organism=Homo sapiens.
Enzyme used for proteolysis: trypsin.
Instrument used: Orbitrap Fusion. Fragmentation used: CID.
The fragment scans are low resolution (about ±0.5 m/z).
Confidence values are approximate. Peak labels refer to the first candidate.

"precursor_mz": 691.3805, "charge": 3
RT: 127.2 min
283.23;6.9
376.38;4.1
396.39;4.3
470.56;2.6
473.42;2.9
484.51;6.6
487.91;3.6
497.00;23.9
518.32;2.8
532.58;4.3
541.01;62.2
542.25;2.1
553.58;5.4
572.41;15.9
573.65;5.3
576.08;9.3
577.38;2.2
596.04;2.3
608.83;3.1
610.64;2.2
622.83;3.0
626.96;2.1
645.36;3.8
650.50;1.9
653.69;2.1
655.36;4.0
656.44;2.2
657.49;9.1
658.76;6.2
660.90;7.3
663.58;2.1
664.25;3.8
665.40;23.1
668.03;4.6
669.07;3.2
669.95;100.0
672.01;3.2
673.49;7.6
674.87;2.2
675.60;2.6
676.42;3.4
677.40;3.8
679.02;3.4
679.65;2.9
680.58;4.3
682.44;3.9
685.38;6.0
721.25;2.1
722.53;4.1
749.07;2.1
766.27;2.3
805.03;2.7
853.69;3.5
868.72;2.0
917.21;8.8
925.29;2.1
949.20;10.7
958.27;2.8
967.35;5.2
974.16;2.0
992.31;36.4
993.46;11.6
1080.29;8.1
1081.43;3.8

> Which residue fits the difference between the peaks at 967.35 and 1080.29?
They sit 112.94 apart, and that matches leucine or isoleucine (L/I) (residue mass 113.08).

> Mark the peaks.
m/z 541.01: b9 2+
m/z 992.31: y8
m/z 497.00: y8 2+
m/z 665.40: y5
m/z 572.41: b4
m/z 993.46: y8 13C
m/z 949.20: b16 2+
m/z 657.49: a5
m/z 1080.29: b9
m/z 967.35: b8
m/z 1081.43: b9 13C
m/z 518.32: y4
m/z 766.27: y6

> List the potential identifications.
[TMT6plex]-GLTAIPANLPETM[Oxidation]TEIR, 0.99